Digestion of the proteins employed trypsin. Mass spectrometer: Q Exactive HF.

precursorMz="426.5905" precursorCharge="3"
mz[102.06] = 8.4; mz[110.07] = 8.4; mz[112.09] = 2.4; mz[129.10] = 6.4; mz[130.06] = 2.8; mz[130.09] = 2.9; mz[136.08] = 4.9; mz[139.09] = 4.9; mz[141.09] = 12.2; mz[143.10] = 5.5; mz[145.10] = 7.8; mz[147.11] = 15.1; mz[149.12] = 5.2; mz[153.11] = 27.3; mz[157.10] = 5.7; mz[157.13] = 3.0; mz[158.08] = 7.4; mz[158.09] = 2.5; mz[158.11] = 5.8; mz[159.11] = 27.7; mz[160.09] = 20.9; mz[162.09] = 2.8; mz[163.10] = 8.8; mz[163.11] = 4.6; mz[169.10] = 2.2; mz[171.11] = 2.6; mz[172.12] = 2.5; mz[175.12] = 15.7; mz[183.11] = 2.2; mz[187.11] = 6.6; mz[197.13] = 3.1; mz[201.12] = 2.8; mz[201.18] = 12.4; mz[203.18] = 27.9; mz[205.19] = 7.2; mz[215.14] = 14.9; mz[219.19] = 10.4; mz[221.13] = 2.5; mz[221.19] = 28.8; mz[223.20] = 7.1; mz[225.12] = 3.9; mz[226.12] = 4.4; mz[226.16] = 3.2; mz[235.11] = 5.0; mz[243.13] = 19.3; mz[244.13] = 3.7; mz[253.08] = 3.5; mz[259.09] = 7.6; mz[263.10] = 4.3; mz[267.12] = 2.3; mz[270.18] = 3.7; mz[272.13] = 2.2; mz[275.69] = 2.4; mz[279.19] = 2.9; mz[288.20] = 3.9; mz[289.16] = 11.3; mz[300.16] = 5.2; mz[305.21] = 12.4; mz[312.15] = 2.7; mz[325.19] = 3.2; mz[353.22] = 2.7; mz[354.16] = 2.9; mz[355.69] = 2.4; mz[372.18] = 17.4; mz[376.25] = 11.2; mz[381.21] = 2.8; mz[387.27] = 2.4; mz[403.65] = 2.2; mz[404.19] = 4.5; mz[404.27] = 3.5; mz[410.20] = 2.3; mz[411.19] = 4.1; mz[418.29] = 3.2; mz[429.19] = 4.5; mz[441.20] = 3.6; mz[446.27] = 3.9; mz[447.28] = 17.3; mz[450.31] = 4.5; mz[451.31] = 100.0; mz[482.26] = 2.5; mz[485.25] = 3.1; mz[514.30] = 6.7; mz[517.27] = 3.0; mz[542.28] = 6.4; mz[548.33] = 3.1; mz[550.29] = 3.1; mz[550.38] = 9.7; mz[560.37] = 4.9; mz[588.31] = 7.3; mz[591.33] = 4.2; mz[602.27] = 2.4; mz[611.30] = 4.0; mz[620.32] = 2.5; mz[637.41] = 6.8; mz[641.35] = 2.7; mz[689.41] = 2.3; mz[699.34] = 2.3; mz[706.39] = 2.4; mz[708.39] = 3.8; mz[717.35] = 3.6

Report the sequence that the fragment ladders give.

With m/z 426.5905 and charge 3+, the precursor has a neutral mass of 1276.750 Da.

y ladder as read from the C-terminus, with water plus a proton (19.018) as the base:
y1 451.31: +432.29 = K(+304.21)
y2 550.38: +99.07 = V
y3 637.41: +87.03 = S
MH+ minus the last y ion: 640.35 = residues left unassigned

Beginning at a proton (1.007), read the b ions from the N-terminus:
b2 243.13: +242.12 = a gap consistent with E + L/I
b3 372.18: +129.05 = E
b4 485.25: +113.07 = L/I
b5 542.28: +57.03 = G
b6 641.35: +99.07 = V
Step from the last b ion to MH+ less water: 618.40 = a gap consistent with K(+304.21) + W

The steps fix {242.12}ELGVSVK(itraq8), where a mass stands for residues that they leave open. L stands for leucine or isoleucine, which have the same mass.

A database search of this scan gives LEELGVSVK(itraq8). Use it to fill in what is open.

242.12 Da is LE, whose residues add up to 242.127.
The whole peptide comes to 1276.755 Da, against 1276.750 measured.

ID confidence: 99%
Assigned peaks:
y(1) 451.31
b(2) 243.13
b(3) 372.18
a(2) 215.14
intact tag 305.21
y(2) 550.38
Imm-E 102.06
y(3) 637.41
b(5) 542.28
internal-EELG 429.19
b(2)-H2O 225.12
internal-LGV 270.18
y(1)^2+ 226.16
b(4) 485.25
b(3)-H2O 354.16
b(6) 641.35
y(2)^2+ 275.69